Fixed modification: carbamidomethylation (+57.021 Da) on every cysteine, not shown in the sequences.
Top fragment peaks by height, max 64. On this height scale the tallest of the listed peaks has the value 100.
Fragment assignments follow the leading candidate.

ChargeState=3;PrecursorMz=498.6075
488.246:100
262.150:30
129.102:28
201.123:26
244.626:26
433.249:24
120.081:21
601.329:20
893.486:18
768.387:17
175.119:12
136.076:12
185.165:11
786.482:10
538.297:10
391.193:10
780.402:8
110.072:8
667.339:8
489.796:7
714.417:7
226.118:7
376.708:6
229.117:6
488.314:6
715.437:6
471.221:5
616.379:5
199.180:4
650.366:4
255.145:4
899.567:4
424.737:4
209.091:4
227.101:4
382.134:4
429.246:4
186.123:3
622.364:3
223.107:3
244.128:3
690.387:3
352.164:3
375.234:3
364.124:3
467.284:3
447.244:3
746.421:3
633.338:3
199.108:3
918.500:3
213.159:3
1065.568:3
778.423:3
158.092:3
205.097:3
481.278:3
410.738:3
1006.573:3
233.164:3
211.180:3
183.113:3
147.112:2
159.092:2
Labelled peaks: imm(F) at 120.08, y(1)-NH3 at 158.09, y(1) at 175.12, internal KG at 186.12, internal FG at 205.10, b(2)-H2O at 226.12, b(2)-NH3 at 227.10, b(2) at 244.13, y(4)++ at 244.63, y(2) at 262.15, internal FGF at 352.16, y(3) at 391.19, b(4) at 429.25, b(8)++ at 447.24, y(4)-NH3 at 471.22, y(4) at 488.25, y(5) at 601.33, b(6) at 633.34, y(6) at 714.42, b(7) at 780.40, b(8) at 893.49, y(8) at 918.50, b(9) at 1006.57, y(9) at 1065.57
Sequence: DKGKFGFLLPESR
How sure: 98%
Mods: none | Chemical formula: C69H108N18O19 | Theoretical neutral mass: 1492.8038 Da | Cleavages seen: 10 of 12 | Species: Homo sapiens | Observed mass: 1492.801 Da | Residues whose order the peaks leave open: D1-K2, G3-K4

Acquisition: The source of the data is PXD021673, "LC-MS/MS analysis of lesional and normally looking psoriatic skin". Taxon: Homo sapiens. The sample: material: healthy skin; clinical group: healthy volunteer. Proteins were proteolysed with trypsin. Setup: Q Exactive, HCD.